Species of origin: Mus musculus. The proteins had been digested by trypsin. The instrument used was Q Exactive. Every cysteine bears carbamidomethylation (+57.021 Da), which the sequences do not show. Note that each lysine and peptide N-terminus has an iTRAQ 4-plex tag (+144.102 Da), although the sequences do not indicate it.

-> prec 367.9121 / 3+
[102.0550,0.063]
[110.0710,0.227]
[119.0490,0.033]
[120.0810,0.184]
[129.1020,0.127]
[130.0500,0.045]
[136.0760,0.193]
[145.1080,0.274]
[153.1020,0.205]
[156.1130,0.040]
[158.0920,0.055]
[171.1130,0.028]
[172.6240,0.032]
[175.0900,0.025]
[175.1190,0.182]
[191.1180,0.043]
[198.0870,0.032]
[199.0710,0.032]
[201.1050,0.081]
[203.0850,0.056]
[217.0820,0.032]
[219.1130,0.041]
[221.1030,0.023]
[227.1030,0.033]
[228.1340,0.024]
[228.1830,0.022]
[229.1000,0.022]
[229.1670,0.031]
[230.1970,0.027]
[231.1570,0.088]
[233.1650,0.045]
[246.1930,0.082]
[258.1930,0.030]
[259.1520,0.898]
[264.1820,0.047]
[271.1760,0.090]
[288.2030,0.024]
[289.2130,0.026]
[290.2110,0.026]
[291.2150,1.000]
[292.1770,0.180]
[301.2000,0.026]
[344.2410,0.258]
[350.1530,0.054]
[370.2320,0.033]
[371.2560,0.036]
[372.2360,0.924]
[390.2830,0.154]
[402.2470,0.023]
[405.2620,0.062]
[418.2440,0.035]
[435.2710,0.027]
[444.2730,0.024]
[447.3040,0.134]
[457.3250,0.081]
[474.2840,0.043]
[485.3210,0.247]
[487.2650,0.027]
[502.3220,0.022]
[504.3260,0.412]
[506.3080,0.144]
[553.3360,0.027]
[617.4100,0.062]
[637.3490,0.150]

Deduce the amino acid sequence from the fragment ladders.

Converting the precursor at m/z 367.9121 (3+) to neutral mass gives 1100.714 Da.

y series from the C-terminal end, starting value H2O + H+ (19.018):
y1 291.2150: +272.1972 = K(+144.10)
y2 390.2830: +99.0680 = V
y3 447.3040: +57.0210 = G
y4 504.3260: +57.0220 = G
y5 617.4100: +113.0840 = L/I
End of the y ladder to MH+: 484.31 = residues left unassigned

b ladder, starting at 1.007 for a proton, read from the N-terminus:
b1 259.1520: +258.1447 = N with the terminal +144.10
b2 372.2360: +113.0840 = L/I
b3 485.3210: +113.0850 = L/I

The sequence assigned to this spectrum is NIILGGVK, and its computed mass is 1100.716 Da. Note that the steps do not separate L from I.

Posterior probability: 99%
Annotated peaks: y1 = 291.2150; y2 = 390.2830; y3 = 447.3040; y4 = 504.3260; y5 = 617.4100; b1 = 259.1520; b2 = 372.2360; b3 = 485.3210; a1 = 231.1570; a2 = 344.2410; a3 = 457.3250; int LG = 171.1130; int LGG = 228.1340; cleaved tag = 145.1080